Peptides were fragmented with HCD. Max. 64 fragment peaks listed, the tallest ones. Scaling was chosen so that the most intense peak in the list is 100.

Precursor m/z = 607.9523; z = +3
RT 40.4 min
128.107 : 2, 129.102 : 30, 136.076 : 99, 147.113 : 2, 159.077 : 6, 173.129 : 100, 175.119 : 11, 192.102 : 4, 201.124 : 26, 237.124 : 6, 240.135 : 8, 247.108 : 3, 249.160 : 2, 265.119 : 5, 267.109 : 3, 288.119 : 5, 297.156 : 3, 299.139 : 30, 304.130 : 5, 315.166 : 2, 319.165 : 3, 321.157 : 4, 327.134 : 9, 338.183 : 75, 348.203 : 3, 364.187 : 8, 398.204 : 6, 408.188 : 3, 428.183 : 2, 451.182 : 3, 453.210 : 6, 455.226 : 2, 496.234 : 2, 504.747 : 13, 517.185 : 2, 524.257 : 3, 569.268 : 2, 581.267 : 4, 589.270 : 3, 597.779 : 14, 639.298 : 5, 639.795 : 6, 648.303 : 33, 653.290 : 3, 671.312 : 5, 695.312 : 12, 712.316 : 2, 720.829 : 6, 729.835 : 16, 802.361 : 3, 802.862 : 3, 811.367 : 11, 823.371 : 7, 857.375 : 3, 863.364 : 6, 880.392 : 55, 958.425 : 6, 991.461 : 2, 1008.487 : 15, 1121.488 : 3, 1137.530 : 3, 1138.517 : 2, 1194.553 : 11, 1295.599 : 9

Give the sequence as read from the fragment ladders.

For precursor m/z 607.9523 and charge 3+: neutral mass 1820.835 Da.

y series, C-terminal residue first, counted from water plus a proton (19.018):
y1 175.119: +156.101 = R
y2 338.183: +163.064 = Y
y3 453.210: +115.027 = D
y4 581.267: +128.057 = Q
y5 695.312: +114.045 = N
y6 823.371: +128.059 = Q
y7 880.392: +57.021 = G
y8 1008.487: +128.095 = K
y9 1137.530: +129.043 = E
y10 1194.553: +57.023 = G
y11 1295.599: +101.046 = T
From the last y ion to the whole peptide (MH+): 526.24 = an unassigned stretch

b series from the N-terminal end, starting value H+ (1.007):
b2 201.124: +200.117 = maybe L/I + S, or T + V; order not shown
b3 364.187: +163.063 = Y

Given the precursor mass, the b ion at 364.187 and the y ion at 1295.599 break bonds that are 163.06 apart: Y

Reading, N- to C-terminus: [200.117 Da]YYTGEKGQNQDYR (unresolved stretches are given as masses).

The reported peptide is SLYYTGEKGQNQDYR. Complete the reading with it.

200.117 = SL (calculated 200.116)
Calculated mass 1820.833 Da; observed 1820.835 Da.

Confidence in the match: near certain, 99%
Peak labels: {"y1+": 175.12, "y2+": 338.18, "y3+": 453.21, "y4+": 581.27, "y5+": 695.31, "y6+": 823.37, "y7+": 880.39, "y8+": 1008.49, "y8++": 504.75, "y9+": 1137.53, "y9++": 569.27, "y10+": 1194.55, "y10++": 597.78, "y11+": 1295.60, "y11++": 648.30, "y12++": 729.84, "y13++": 811.37, "b2+": 201.12, "b3+": 364.19, "y2-NH3+": 321.16, "y7-NH3+": 863.36, "y8-NH3+": 991.46, "y8-NH3++": 496.23, "y10-NH3++": 589.27, "y11-H2O++": 639.30, "y11-NH3++": 639.80, "y12-H2O++": 720.83, "y13-H2O++": 802.36, "a2+": 173.13, "internal TG": 159.08, "internal YT-CO": 237.12, "internal YT-H2O": 247.11, "internal YT": 265.12, "internal TGE": 288.12, "internal GEK-H2O": 297.16, "internal YY-CO": 299.14, "internal GEK": 315.17, "internal YY": 327.13, "internal YYT": 428.18, "internal YTGE": 451.18, "Imm-Y": 136.08, "y13-H2O++ iso1": 802.86}